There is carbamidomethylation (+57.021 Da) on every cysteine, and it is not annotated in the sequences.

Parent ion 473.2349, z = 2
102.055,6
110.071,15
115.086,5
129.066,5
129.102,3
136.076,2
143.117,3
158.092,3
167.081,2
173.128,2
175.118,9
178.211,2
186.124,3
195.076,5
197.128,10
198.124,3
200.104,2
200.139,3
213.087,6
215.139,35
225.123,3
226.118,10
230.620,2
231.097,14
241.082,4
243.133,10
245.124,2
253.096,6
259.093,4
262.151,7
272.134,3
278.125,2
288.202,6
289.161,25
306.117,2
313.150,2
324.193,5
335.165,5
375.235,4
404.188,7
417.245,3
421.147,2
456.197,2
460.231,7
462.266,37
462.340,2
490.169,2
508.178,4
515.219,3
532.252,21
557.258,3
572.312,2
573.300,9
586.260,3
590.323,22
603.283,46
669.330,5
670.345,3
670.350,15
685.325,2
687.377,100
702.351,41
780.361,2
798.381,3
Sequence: EEPQSISR
Match confidence: confident
Formula: C38H64N12O16
Theoretical neutral mass: 944.4563 Da
Precursor error: -1.1 ppm
Matched intensity: 43%
Bonds covered: 6 of 7
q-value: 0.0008
Order not shown by the fragments: none
Fragment ions: a1 102.055 | y1-NH3 158.092 | y1 175.118 | int(PQ-CO) 198.124 | int(PQ) 226.118 | a2 231.097 | b2-H2O 241.082 | y2-NH3 245.124 | b2 259.093 | y2 262.151 | int(PQS) 313.150 | y3 375.235 | y4 462.266 | y5-H2O 572.312 | y5-NH3 573.300 | y5 590.323 | y6-NH3 670.350 | y6 687.377

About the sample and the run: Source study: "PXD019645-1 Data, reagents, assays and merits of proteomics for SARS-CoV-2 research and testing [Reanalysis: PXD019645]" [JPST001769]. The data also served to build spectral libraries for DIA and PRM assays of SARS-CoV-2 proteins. Cleavage enzyme: trypsin. These spectra were measured on Orbitrap Fusion Lumos.